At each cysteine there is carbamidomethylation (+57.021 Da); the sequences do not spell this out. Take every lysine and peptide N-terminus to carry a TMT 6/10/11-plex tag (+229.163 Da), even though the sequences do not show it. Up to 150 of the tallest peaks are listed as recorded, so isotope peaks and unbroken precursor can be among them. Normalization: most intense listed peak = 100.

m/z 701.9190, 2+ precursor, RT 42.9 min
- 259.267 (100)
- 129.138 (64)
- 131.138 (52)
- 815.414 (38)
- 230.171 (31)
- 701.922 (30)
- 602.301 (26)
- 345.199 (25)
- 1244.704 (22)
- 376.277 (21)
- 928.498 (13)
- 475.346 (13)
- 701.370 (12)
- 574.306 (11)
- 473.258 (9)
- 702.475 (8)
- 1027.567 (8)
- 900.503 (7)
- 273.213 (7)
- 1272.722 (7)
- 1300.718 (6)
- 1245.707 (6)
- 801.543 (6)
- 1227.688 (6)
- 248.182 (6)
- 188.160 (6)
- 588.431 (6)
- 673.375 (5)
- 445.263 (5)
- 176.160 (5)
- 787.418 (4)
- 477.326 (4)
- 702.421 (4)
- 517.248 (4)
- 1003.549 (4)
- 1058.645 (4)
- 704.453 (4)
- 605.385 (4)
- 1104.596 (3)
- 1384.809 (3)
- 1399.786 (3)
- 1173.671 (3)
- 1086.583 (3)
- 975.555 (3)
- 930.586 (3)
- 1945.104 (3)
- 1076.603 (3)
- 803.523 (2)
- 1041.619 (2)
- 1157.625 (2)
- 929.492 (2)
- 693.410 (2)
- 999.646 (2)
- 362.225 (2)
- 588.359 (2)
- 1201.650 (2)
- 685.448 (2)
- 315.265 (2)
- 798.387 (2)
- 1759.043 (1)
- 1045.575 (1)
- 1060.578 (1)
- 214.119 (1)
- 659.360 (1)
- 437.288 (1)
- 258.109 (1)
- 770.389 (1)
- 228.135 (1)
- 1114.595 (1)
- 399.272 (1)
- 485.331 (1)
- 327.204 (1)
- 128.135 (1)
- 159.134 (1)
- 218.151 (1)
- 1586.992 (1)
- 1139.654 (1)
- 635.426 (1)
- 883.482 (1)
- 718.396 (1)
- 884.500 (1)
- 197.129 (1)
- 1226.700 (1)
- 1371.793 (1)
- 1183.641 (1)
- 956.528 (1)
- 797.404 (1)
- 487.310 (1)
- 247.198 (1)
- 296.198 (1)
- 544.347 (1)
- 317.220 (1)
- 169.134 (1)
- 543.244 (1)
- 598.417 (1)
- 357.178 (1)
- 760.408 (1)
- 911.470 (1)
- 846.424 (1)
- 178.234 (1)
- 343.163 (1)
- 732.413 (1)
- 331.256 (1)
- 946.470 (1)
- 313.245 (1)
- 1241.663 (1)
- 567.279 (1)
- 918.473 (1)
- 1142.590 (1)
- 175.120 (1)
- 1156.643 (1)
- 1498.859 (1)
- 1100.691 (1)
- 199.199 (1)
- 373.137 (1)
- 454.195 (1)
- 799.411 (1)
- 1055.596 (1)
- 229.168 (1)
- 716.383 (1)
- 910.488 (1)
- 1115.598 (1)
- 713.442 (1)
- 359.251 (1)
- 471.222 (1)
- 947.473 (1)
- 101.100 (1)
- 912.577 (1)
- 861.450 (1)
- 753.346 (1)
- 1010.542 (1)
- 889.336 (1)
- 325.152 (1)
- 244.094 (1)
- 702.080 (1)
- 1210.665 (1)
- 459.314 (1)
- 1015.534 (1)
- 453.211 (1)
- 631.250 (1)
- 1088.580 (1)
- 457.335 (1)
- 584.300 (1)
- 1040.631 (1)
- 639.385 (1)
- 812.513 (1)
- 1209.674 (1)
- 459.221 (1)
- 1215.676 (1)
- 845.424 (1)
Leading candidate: DQEVNIVK 0.99
Chemical formula: C56[13C]8H109N13[15N]2O19; Calculated monoisotopic mass: 1401.8233 Da; Share of listed intensity explained: 56%; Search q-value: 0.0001; Species: Bacillus subtilis; Order taken from the database: V4-N5
Annotated peaks:
- tag reporter, 128.135
- tag reporter, 129.138
- tag reporter, 131.138
- internal VN, 214.119
- internal NI, 228.135
- cleaved tag, 230.171
- internal QE, 258.109
- internal EVN-H2O, 325.152
- internal VNI, 327.204
- internal EVN, 343.163
- b1, 345.199
- internal QEV, 357.178
- y1-NH3, 359.251
- y1, 376.277
- a2, 445.263
- y2-H2O, 457.335
- internal QEVN, 471.222
- b2, 473.258
- y2, 475.346
- a3, 574.306
- y3, 588.431
- b3, 602.301
- y4-NH3, 685.448
- precursor-NH3++, 693.410
- precursor++, 701.922
- precursor++ isotope, 702.421
- a5, 787.418
- b5-H2O, 797.404
- b5-NH3, 798.387
- y5, 801.543
- b5, 815.414
- a6, 900.503
- b6-H2O, 910.488
- b6-NH3, 911.470
- y6-H2O, 912.577
- b6, 928.498
- y6, 930.586
- b7-NH3, 1010.542
- b7, 1027.567
- y7-H2O, 1040.631
- y7-NH3, 1041.619
- y7, 1058.645

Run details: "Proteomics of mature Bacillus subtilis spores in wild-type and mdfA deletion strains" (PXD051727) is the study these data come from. Species: Bacillus subtilis PY79. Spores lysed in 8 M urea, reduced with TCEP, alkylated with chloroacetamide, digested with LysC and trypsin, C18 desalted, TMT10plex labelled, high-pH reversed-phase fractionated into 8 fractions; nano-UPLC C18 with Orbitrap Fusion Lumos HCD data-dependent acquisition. Sample details: strain: PY79; material: mature spores; extract: high pH reversed-phase peptide fraction; fraction: 3. Proteins were proteolysed with trypsin.